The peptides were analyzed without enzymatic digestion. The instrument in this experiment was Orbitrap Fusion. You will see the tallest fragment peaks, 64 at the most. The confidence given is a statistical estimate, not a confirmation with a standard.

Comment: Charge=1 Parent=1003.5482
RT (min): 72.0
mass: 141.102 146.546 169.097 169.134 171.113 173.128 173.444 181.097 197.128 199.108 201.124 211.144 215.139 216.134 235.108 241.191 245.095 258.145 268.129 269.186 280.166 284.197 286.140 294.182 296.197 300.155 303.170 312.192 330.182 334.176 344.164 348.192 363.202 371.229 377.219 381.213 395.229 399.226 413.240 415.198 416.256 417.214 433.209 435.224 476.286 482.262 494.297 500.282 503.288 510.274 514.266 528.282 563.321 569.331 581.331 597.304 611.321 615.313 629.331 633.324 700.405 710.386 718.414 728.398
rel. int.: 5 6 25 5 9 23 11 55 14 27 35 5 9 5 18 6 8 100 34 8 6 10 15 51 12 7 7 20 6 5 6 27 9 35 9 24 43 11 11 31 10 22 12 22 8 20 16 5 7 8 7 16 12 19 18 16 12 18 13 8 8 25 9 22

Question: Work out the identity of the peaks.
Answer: 258.145 y3, 294.182 int(PTL-H2O), 201.124 b2, 371.229 y4, 268.129 int(SPT-H2O), 348.192 b3, 173.128 a2, 435.224 b4, 728.398 b7-H2O, 312.192 int(PTL), 569.331 y6, 615.313 b6-H2O, 286.140 int(SPT), 433.209 int(FSPT), 399.226 int(SPTL), 633.324 b6, 514.266 b5-H2O, 334.176 int(VFS)

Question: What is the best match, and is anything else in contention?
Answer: TVFSPTLPAA [secure, 99%]

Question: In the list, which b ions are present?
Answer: b2, b3, b4 and b6.

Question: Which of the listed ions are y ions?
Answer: y3, y4 and y6.